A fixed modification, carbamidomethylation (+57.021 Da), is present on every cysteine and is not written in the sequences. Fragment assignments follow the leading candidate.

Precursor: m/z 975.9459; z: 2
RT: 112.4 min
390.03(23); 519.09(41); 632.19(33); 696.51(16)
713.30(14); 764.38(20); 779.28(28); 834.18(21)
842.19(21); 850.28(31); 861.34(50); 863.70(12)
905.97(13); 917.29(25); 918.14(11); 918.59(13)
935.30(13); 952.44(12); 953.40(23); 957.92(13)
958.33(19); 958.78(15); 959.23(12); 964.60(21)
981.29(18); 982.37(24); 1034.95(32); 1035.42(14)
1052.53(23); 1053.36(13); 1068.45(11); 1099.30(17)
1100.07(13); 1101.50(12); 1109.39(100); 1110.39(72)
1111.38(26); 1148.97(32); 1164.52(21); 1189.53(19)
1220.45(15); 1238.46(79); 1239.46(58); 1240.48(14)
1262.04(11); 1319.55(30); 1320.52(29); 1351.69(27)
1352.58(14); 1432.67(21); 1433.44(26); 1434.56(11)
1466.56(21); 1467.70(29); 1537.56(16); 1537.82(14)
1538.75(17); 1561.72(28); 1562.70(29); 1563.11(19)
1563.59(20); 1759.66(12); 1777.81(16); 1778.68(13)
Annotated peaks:
m/z 390.03: y4
m/z 519.09: y5
m/z 632.19: y6
m/z 779.28: y7
m/z 850.28: y8
m/z 981.29: y9
m/z 1052.53: y10
m/z 1109.39: y11
m/z 1238.46: y12
m/z 1351.69: y13
m/z 1466.56: y14
m/z 1537.56: y15
m/z 918.59: y18 2+
m/z 713.30: b7
m/z 842.19: b8
m/z 1101.50: b11
m/z 1319.55: b13
m/z 1432.67: b14
m/z 1561.72: b15
m/z 1035.42: y10-NH3
m/z 1220.45: y12-H2O
m/z 952.44: b10-H2O
m/z 953.40: b10-NH3
m/z 1759.66: b18-NH3
m/z 1053.36: y10 isotope
m/z 1110.39: y11 isotope
m/z 1239.46: y12 isotope
m/z 1320.52: b13 isotope
m/z 1352.58: y13 isotope
m/z 1562.70: b15 isotope
Plausible peptides:
- DLNAADIEGAMAM[+15.9949]IEGSAR - very high
Mods: oxidation on M13
Formula: C78H131N23O31S2
Monoisotopic mass: 1949.8823 Da
Mass error: -2.6 ppm
Bonds covered: 13 of 18
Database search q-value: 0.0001

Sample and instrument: In terms of species, the sample is from Rhizobium cf. leguminosarum. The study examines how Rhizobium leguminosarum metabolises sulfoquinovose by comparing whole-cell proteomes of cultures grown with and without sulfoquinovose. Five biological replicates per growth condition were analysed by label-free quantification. Recorded for this sample: material: whole cell lysate; treatment: sulfoquinovose. The proteins were cleaved with trypsin. MS instrument: LTQ Orbitrap Elite | fragmentation: CID. Expect fragment mass errors of up to 0.5 m/z.